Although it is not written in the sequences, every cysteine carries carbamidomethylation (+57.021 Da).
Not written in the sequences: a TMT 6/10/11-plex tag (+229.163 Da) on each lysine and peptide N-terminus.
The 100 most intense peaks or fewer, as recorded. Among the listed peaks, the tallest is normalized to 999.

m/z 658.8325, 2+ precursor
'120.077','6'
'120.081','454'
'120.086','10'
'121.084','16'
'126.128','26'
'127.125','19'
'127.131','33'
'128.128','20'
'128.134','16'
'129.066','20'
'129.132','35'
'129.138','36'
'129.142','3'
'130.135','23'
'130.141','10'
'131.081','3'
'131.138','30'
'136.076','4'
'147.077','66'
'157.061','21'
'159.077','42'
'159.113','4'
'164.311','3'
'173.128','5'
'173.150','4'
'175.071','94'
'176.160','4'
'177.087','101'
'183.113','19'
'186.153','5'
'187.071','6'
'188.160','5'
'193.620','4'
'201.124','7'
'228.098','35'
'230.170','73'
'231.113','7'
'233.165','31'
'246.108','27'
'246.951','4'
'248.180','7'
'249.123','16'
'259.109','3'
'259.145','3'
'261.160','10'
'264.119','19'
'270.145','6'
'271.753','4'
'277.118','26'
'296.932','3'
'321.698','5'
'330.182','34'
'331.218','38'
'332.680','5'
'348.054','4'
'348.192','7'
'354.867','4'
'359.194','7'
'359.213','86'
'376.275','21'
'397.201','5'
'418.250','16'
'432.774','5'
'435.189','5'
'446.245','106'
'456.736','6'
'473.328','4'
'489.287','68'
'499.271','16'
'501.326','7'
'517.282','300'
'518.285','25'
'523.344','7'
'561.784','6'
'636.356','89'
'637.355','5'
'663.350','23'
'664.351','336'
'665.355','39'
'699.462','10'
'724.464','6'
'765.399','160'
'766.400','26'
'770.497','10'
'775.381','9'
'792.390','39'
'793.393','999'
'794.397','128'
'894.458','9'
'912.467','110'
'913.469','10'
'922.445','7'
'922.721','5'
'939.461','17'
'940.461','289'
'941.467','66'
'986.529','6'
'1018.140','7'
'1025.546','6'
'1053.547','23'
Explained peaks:
177.087,y2
264.119,y3
359.213,b1
446.245,b2
517.282,b3
664.351,b4
793.393,b5
940.461,b6
1053.547,b7
159.077,y2-H2O
246.108,y3-H2O
359.194,y4-H2O
499.271,b3-H2O
775.381,b5-H2O
922.445,b6-H2O
331.218,a1
418.250,a2
489.287,a3
636.356,a4
765.399,a5
912.467,a6
1025.546,a7
147.077,internal SS-CO
157.061,internal SS-H2O
173.128,internal LS-CO
175.071,internal SS
183.113,internal LS-H2O
201.124,internal LS
233.165,internal FL-CO
249.123,internal FE-CO
259.109,internal FE-H2O
261.160,internal FL
277.118,internal FE
330.182,internal FLS-H2O
348.192,internal FLS
435.189,internal SAFE
120.081,Imm-F
230.170,whole tag
126.128,tag reporter
127.125,tag reporter
127.131,tag reporter
128.128,tag reporter
128.134,tag reporter
129.132,tag reporter
129.138,tag reporter
129.142,tag reporter
130.135,tag reporter
130.141,tag reporter
131.138,tag reporter
121.084,Imm-F 13C
518.285,b3 13C
637.355,a4 13C
665.355,b4 13C
766.400,a5 13C
794.397,b5 13C
913.469,a6 13C
941.467,b6 13C
Call: ESAFEFLSSA, 99%
Modifications: only the fixed ones
Theoretical neutral mass: 1315.6499 Da
Error: +0.4 ppm
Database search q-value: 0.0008
Protein's organism: Homo sapiens
Residues the ladder does not order: S9-A10

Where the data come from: Source organism: Homo sapiens. Experimental condition: material: lung tissue; clinical group: never-smoker lung adenocarcinoma without EGFR or ALK alteration; extract: tryptic peptides, high-pH reversed-phase fraction, global proteome; fraction: 14. The digest was prepared with trypsin. Which instrument and fragmentation? Q Exactive and HCD.